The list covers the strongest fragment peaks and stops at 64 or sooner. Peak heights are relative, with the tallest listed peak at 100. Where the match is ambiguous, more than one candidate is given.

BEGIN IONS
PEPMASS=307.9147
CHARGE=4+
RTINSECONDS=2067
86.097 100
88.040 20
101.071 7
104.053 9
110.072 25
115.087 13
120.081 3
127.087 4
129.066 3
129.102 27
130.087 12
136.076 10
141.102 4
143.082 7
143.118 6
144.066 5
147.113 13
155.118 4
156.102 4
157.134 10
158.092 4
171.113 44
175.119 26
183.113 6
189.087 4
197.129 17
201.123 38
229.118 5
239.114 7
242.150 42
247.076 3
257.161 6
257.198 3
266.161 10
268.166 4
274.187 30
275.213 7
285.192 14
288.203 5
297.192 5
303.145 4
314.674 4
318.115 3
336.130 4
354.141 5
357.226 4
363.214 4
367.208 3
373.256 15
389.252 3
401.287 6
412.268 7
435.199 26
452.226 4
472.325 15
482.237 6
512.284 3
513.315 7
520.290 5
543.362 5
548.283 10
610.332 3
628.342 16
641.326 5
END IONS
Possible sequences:
- LGAMDIDTHKK (prob. 0.99)
Chemical formula: C52H89N15O17S; Calculated monoisotopic mass: 1227.6282 Da; Error: +1.2 ppm; Cleavages seen: 6 of 10; From protein: WD repeat-containing protein 43 (WDR43, Q15061); Residues: 442-452
Peak labels:
86.097 imm(L/I)
88.040 imm(D)
101.071 internal GA-CO
104.053 imm(M)
110.072 imm(H)
129.066 internal GA
129.102 y1-H2O
130.087 y1-NH3
143.118 a2
147.113 y1
171.113 b2
201.123 internal DI-CO
229.118 internal DI
239.114 internal TH
242.150 b3
247.076 internal MD
257.161 y4^2+
257.198 y2-H2O
266.161 internal HK
314.674 y5^2+
318.115 internal AMD
336.130 internal DTH-H2O
354.141 internal DTH
367.208 internal THK
412.268 y3
482.237 internal DTHK
513.315 y4
610.332 y5-H2O
628.342 y5

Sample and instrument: Species: Homo sapiens. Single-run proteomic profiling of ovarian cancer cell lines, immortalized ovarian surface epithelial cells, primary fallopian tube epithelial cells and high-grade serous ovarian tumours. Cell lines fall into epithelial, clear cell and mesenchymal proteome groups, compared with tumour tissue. Sample conditions: material: cell line; strain: JHOS4. Digest: trypsin. The experiment used HCD for fragmentation.